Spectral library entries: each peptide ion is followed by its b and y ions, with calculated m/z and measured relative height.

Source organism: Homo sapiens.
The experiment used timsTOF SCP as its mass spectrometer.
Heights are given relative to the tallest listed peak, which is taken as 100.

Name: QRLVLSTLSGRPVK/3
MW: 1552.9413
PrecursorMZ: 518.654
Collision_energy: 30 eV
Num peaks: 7
497.3195 97 b(4)
556.3566 63 y(5)
610.4035 100 b(5)
643.3886 69 y(6)
697.4355 76 b(6)
798.4832 55 b(7)
857.5203 54 y(8)

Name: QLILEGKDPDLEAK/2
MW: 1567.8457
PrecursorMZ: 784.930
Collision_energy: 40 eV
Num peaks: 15
242.1499 33 b(2)
347.1925 77 y(3)
355.2340 42 b(3)
460.2766 84 y(4)
468.3181 80 b(4)
597.3607 100 b(5)
654.3821 57 b(6)
672.3563 67 y(6)
787.3832 53 y(7)
897.5040 46 b(8)
915.4782 48 y(8)
972.4996 91 y(9)
1101.5422 20 y(10)
1214.6263 46 y(11)
1351.7103 9 b(12)

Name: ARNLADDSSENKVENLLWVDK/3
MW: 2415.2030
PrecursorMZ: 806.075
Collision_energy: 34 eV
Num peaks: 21
361.2082 95 y(3)
422.2014 87 b(8)^2+
530.2387 75 b(10)^2+
547.2875 45 y(4)
622.3559 78 y(10)^2+
651.3077 88 b(12)^2+
660.3715 64 y(5)
679.3774 77 y(11)^2+
700.8419 62 b(13)^2+
756.3635 60 b(7)
765.3632 70 b(14)^2+
822.3846 82 b(15)^2+
830.9307 100 y(14)^2+
888.4442 97 y(15)^2+
935.4687 61 b(17)^2+
1016.5411 49 y(8)
1028.5083 82 b(18)^2+
1038.0182 29 y(18)^2+
1078.0426 53 b(19)^2+
1173.5131 37 b(11)
1486.7900 44 y(12)

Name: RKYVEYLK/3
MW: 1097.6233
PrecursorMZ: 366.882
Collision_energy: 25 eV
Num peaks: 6
285.2033 83 b(2)
423.2602 100 y(3)
448.2667 56 b(3)
547.3351 55 b(4)
651.3712 9 y(5)
676.3777 11 b(5)

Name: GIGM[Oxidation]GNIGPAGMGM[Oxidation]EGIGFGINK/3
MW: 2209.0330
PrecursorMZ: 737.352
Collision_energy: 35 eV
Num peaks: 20
261.1557 53 y(2)
431.2613 72 y(4)
541.2710 54 y(10)^2+
546.2341 34 b(6)
569.7817 35 y(11)^2+
578.3297 37 y(5)
635.3511 49 y(6)
659.3181 49 b(7)
663.8127 63 y(13)^2+
699.3312 51 y(14)^2+
716.3396 73 b(8)
747.8576 66 y(15)^2+
748.4352 29 y(7)
776.3683 100 y(16)^2+
805.4567 36 y(8)
884.4294 45 b(10)
934.4993 22 y(9)
941.4509 33 b(11)
1072.4915 12 b(12)
1138.5562 39 y(11)

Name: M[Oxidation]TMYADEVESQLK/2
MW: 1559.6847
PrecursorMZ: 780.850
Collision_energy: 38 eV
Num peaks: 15
249.0904 83 b(2)
260.1969 52 y(2)
380.1308 65 b(3)
388.2554 66 y(3)
475.2875 71 y(4)
543.1942 100 b(4)
604.3301 67 y(5)
703.3985 56 y(6)
832.4411 28 y(7)
858.3008 34 b(7)
947.4680 48 y(8)
957.3693 75 b(8)
1018.5051 41 y(9)
1086.4119 53 b(9)
1413.6566 49 y(12)